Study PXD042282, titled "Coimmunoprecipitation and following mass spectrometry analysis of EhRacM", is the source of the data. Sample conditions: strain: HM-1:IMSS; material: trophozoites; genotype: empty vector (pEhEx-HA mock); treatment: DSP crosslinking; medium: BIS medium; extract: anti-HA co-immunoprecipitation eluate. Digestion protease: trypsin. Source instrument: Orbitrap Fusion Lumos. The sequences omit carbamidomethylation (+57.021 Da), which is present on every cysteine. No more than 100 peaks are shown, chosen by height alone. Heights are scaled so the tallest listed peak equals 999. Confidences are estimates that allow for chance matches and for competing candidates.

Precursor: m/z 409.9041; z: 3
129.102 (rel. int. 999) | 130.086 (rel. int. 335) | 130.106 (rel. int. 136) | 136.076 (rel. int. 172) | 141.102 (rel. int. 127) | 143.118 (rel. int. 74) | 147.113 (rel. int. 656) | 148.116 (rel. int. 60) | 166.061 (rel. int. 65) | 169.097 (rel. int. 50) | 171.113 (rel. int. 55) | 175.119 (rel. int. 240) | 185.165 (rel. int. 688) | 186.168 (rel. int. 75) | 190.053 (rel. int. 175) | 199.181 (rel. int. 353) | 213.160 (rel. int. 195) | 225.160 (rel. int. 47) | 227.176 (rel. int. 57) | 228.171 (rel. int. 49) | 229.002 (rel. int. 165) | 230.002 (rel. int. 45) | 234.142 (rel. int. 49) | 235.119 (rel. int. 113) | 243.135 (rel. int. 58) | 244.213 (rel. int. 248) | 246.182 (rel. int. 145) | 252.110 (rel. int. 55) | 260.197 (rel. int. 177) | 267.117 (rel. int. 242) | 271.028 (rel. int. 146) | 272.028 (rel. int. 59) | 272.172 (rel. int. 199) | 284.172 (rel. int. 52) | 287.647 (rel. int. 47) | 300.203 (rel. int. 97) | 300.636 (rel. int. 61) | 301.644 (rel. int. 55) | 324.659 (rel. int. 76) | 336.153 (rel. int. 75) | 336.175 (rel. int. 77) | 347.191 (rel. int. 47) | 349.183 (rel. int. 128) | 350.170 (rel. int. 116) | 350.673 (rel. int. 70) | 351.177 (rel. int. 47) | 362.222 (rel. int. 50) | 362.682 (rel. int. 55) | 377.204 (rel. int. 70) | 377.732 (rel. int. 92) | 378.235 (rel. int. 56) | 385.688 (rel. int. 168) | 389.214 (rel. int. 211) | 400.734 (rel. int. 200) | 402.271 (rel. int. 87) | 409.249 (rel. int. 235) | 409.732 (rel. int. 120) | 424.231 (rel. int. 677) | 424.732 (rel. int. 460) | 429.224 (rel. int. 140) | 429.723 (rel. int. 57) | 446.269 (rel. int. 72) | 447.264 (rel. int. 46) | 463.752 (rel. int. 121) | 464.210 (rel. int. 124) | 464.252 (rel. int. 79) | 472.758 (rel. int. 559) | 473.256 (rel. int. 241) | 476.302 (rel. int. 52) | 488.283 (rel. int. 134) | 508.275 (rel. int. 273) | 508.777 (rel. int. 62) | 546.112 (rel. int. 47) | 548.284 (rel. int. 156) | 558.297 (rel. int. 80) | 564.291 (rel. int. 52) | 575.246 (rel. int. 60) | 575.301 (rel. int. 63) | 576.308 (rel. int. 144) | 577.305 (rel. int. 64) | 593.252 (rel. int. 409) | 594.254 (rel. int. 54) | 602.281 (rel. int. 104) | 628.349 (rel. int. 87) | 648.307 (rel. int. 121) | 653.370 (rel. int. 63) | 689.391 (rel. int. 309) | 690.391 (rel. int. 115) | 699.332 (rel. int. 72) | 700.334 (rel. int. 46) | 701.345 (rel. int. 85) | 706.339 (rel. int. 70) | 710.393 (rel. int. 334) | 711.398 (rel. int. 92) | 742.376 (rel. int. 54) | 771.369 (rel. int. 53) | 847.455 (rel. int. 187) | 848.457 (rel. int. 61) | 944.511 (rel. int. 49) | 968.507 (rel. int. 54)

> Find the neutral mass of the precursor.
Result 1226.690 Da; calc: (m/z − 1.00728) × 3.

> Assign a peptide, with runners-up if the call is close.
IVAPHGNHGVVK
ID confidence: 99%

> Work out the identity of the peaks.
| m/z | ion |
|---|---|
| 147.113 | y1+ |
| 246.182 | y2+ |
| 402.271 | y4+ |
| 653.370 | y6+ |
| 710.393 | y7+ |
| 847.455 | y8+ |
| 424.231 | y8++ |
| 944.511 | y9+ |
| 472.758 | y9++ |
| 508.275 | y10++ |
| 213.160 | b2+ |
| 129.102 | y1-H2O+ |
| 130.086 | y1-NH3+ |
| 228.171 | y2-H2O+ |
| 347.191 | y7-NH3++ |
| 185.165 | a2+ |
| 130.106 | y1-H2O+ iso1 |
| 148.116 | y1+ iso1 |
| 186.168 | a2+ iso1 |
| 424.732 | y8++ iso1 |
| 473.256 | y9++ iso1 |
| 508.777 | y10++ iso1 |
| 711.398 | y7+ iso1 |
| 848.457 | y8+ iso1 |

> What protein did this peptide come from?
60S ribosomal protein L35a, putative (EHI_014110, B1N4V3), residues 72 to 83.

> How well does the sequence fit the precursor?
Error in ppm: +1.7 (calculated m/z 409.9034).

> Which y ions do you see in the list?
y1, y2, y4, y6, y7, y8, y9 and y10.